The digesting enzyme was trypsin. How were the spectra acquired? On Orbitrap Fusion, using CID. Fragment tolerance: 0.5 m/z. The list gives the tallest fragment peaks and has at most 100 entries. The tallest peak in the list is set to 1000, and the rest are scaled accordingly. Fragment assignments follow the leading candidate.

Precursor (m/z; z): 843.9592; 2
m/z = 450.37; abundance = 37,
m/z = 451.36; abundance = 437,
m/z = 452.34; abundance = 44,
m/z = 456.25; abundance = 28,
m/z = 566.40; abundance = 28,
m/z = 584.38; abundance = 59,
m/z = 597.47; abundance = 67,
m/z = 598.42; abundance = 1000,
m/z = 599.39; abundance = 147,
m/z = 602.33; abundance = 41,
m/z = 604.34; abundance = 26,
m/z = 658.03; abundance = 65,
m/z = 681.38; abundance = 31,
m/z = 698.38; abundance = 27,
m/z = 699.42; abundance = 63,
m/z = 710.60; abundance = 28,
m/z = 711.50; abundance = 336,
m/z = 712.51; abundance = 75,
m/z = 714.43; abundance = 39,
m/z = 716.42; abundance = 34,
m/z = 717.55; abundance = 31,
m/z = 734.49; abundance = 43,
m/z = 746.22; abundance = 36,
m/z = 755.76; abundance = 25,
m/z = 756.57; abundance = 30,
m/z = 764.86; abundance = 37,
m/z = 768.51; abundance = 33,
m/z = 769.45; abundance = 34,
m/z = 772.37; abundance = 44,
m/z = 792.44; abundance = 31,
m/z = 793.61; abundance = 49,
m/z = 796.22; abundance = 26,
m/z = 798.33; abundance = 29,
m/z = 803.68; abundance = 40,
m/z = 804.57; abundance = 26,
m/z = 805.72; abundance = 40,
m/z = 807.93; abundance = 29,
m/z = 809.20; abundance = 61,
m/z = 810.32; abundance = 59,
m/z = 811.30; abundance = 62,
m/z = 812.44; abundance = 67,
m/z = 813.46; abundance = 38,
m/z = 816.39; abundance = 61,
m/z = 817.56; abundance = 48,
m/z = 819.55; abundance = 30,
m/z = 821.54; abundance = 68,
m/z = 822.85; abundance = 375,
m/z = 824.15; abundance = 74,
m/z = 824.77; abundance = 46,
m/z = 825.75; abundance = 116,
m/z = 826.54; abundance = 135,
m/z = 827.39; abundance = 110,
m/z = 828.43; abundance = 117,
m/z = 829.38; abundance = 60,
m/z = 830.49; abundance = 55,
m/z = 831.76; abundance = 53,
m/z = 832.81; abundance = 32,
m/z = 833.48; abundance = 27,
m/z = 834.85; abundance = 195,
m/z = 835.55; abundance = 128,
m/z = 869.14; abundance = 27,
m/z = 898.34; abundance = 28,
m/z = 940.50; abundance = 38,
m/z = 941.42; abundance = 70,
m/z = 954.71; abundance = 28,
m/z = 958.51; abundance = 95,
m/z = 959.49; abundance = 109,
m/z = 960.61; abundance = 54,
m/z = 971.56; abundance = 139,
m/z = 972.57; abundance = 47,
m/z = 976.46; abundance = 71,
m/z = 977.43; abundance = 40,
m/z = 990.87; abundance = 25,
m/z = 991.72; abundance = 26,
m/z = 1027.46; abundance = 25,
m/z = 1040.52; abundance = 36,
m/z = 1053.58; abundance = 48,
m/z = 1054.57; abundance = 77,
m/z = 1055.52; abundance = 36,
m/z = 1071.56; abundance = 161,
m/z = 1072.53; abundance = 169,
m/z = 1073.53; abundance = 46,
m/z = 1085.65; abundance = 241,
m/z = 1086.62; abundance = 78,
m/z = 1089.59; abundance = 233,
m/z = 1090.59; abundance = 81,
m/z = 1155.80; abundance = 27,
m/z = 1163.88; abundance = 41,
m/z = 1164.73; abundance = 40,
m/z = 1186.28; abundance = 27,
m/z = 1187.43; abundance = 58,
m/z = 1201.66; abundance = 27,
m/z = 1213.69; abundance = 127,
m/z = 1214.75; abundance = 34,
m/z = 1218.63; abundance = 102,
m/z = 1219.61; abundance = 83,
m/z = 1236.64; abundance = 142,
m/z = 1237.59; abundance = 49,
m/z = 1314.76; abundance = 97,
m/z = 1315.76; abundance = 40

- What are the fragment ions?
  451.36 [y1]; 452.34 [y1 M+1]; 456.25 [b5-H2O]; 584.38 [b6-H2O]; 598.42 [y2]; 599.39 [y2 M+1]; 602.33 [b6]; 698.38 [b7-H2O]; 699.42 [b7-NH3]; 711.50 [y3]; 712.51 [y3 M+1]; 716.42 [b7]; 828.43 [b8-NH3]; 829.38 [b8-NH3 M+1]; 834.85 [precursor-H2O++]; 958.51 [b9-H2O]; 959.49 [b9-NH3]; 960.61 [b9-NH3 M+1]; 971.56 [y5]; 972.57 [y5 M+1]; 976.46 [b9]; 977.43 [b9 M+1]; 1071.56 [b10-H2O]; 1072.53 [b10-NH3]; 1073.53 [b10-NH3 M+1]; 1085.65 [y6]; 1086.62 [y6 M+1]; 1089.59 [b10]; 1090.59 [b10 M+1]; 1213.69 [y7]; 1214.75 [y7 M+1]; 1218.63 [b11-H2O]; 1236.64 [b11]; 1237.59 [b11 M+1]; 1314.76 [y8]; 1315.76 [y8 M+1]

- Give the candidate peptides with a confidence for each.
  TGTLTQNEMIFK(+304.21) - 99%

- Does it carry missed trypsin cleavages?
  No site was missed.

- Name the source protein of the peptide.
  Probable phospholipid-transporting ATPase IIA (ATP9A, O75110), residues 393 to 404 (other genes whose proteins hold it: 1).

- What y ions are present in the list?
  y1, y2, y3, y5, y6, y7 and y8.